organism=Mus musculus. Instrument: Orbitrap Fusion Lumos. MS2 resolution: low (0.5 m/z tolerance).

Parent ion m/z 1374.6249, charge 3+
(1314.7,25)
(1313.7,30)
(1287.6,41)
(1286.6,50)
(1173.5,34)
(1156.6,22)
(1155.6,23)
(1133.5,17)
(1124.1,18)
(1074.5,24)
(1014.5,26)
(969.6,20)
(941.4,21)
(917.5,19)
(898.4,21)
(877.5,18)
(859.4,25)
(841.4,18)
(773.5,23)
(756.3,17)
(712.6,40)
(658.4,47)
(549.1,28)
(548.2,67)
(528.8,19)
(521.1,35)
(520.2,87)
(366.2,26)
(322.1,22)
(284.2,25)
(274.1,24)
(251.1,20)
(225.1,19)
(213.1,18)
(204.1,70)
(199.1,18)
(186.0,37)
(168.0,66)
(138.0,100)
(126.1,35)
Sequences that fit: no confident match
Measured neutral mass: 4120.853 Da